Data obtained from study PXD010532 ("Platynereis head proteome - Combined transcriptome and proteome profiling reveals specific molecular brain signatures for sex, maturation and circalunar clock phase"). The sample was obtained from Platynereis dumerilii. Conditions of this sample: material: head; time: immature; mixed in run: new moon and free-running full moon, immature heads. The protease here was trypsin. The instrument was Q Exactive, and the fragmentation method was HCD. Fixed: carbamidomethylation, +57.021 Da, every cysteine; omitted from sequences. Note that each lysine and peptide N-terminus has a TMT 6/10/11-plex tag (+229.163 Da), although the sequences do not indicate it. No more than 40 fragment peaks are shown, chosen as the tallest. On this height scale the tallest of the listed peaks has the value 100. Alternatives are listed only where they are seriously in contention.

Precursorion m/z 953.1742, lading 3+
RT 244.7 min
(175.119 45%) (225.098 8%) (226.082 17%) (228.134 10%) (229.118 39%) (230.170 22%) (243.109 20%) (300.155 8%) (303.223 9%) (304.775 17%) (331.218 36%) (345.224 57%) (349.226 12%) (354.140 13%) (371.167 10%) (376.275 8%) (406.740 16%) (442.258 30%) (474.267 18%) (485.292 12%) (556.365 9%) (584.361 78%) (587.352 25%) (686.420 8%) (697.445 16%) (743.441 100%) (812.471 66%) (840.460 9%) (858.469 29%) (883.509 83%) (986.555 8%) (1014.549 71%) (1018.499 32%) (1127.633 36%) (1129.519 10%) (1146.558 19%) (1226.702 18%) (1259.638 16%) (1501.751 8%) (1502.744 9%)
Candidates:
1. TPGVIDAMLVQNQLQCN(deam)GVLEGIR selected as M+2 [0.90]
Elemental formula: C119[13C]4H208N33[15N]O39S2 | Matched intensity: 88%
Peak annotations:
(175.119 45%)[y1] (225.098 8%)[none] (226.082 17%)[none] (228.134 10%)[int(VQ)] (229.118 39%)[int(ID)] (230.170 22%)[tag ion] (243.109 20%)[int(QN)] (300.155 8%)[int(IDA)] (303.223 9%)[a1] (304.775 17%)[none] (331.218 36%)[b1] (345.224 57%)[y3] (349.226 12%)[none] (354.140 13%)[none] (371.167 10%)[int(QNQ)] (376.275 8%)[none] (406.740 16%)[none] (442.258 30%)[none] (474.267 18%)[y4] (485.292 12%)[b3] (556.365 9%)[a4] (584.361 78%)[b4] (587.352 25%)[y5] (686.420 8%)[y6] (697.445 16%)[b5] (743.441 100%)[y7] (812.471 66%)[b6] (840.460 9%)[y8-H2O] (858.469 29%)[y8] (883.509 83%)[b7] (986.555 8%)[a8] (1014.549 71%)[b8] (1018.499 32%)[y9] (1127.633 36%)[b9] (1129.519 10%)[none] (1146.558 19%)[y10] (1226.702 18%)[b10] (1259.638 16%)[y11] (1501.751 8%)[y13] (1502.744 9%)[y13 iso1]